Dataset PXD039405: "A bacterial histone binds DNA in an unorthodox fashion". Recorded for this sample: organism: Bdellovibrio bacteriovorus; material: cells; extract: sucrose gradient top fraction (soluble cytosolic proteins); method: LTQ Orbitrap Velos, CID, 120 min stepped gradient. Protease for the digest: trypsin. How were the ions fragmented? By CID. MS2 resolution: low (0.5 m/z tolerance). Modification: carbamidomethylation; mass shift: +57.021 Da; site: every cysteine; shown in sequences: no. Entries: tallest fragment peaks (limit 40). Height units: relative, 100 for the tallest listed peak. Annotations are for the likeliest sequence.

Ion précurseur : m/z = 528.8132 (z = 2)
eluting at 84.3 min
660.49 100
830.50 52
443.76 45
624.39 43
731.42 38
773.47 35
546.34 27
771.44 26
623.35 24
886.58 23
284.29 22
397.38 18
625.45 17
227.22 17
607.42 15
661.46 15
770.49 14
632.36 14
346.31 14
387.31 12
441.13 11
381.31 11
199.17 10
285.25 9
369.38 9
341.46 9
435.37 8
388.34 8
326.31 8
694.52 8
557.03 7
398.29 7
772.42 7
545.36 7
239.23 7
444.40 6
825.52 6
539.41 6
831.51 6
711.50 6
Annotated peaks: [(346.31, "y3"), (546.34, "y5"), (660.49, "y6"), (773.47, "y7"), (387.31, "y7^2+"), (886.58, "y8"), (443.76, "y8^2+"), (284.29, "b3"), (397.38, "b4"), (624.39, "b6"), (711.50, "b7"), (825.52, "b8"), (607.42, "b6-NH3"), (694.52, "b7-NH3"), (369.38, "a4"), (625.45, "b6 isotope"), (661.46, "y6 isotope")]
Top hit: AVLLNLSNGR, high, 99%
Mods: none | Chemical formula: C45H81N15O14 | Mass error: +2.9 ppm | Explained intensity: 57% | Bond coverage: 7 of 9 | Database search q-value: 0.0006 | Neutral mass: 1055.612 Da